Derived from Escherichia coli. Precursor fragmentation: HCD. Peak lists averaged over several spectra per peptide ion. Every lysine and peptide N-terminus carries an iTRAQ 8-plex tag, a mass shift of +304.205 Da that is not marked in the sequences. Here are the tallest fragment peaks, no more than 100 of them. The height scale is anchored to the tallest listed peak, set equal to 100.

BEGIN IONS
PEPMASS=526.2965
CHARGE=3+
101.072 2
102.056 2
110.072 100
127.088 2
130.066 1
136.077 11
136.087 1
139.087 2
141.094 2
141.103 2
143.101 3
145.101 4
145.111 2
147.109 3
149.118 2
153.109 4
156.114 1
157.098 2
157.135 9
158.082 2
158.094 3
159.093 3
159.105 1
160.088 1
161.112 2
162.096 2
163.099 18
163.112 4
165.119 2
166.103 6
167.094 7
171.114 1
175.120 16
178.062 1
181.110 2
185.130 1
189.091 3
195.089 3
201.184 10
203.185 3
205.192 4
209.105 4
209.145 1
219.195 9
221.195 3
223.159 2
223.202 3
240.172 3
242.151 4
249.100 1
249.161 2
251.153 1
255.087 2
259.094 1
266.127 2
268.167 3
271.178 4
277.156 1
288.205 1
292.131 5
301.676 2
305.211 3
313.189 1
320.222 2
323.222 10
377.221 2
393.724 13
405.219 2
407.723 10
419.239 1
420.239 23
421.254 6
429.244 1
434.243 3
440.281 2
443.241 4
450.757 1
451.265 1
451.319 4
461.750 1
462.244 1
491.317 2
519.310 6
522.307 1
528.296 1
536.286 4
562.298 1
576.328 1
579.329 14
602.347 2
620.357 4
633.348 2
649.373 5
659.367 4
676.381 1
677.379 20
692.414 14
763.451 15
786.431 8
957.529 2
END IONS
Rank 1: DVTGHAIGAYIR, probability 0.99
Mods: only the fixed ones
Formula: C63[13C]7H113N20[15N]O20
Calculated mass: 1575.8676 Da
Intensity explained: 62%
Bond coverage: 11 of 11
Protein match: Right origin-binding protein (rob, P0ACI0)
Annotated peaks: 110.072 (immonium H), 136.077 (immonium Y), 157.135 (internal AI-28), 158.094 (y1-17), 167.094 (internal GH-28), 171.114 (internal IG), 175.120 (y1), 181.110 (internal HA-28), 185.130 (internal AI), 195.089 (internal GH), 209.105 (internal HA), 242.151 (internal AIG), 249.161 (internal YI-28), 266.127 (internal GHA), 271.178 (y2-17), 277.156 (internal YI), 288.205 (y2), 292.131 (internal GAY), 305.211 (tag ion), 313.189 (internal AIGA), 405.219 (internal IGAY), 407.723 (b5^2+), 420.239 (b1), 434.243 (y3-17), 443.241 (b6^2+), 450.757 (y8^2+), 451.265 (y3), 491.317 (a2), 519.310 (b2), 522.307 (y4), 528.296 (b8^2+), 562.298 (y5-17), 579.329 (y5), 602.347 (b3-18), 620.357 (b3), 659.367 (b4-18), 677.379 (b4), 692.414 (y6), 763.451 (y7), 957.529 (y9)